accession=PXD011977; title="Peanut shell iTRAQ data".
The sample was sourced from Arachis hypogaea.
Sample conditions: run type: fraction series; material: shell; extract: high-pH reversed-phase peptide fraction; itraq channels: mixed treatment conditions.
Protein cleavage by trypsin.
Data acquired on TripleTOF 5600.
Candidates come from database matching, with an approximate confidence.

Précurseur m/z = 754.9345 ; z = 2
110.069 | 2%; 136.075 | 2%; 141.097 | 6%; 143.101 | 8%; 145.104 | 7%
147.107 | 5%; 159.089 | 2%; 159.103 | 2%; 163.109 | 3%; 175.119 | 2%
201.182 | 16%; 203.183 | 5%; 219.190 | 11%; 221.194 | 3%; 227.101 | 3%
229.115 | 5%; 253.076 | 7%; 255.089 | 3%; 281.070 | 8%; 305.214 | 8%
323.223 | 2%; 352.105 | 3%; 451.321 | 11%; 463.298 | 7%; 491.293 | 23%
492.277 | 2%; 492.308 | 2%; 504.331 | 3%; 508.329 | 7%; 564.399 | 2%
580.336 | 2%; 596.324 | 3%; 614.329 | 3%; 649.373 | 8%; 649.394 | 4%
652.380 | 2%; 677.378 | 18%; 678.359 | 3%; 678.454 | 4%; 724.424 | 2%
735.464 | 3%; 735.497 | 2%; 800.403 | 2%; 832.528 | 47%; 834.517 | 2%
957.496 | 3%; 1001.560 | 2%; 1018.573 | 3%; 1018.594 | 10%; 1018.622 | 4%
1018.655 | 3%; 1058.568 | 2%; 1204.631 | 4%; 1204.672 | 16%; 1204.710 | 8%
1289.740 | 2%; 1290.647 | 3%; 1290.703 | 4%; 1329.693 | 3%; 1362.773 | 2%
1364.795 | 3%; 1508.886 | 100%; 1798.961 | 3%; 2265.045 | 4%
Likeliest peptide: (+304.21)-WWPGGLGK(+304.21)
Match probability: 0.99
PTMs: an iTRAQ 8-plex tag on the N-terminus and an iTRAQ 8-plex tag on K8
Molecular formula: C59[13C]14H109N17[15N]2O15
Theoretical neutral mass: 1507.8761 Da
Error: -14.3 ppm
Share of listed intensity explained: 54%
Bond coverage: 6 of 7
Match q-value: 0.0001
Neutral mass: 1507.854 Da
Fragment assignments: 1508.89 = precursor+; 832.53 = y6+; 491.29 = b1+; 677.38 = b2+; 451.32 = y1+; 1018.59 = y7+; 649.37 = a2+; 305.21 = whole tag; 463.30 = a1+; 678.45 = y4+; 735.46 = y5+; 1001.56 = b6+; 1058.57 = b7+; 159.09 = imm W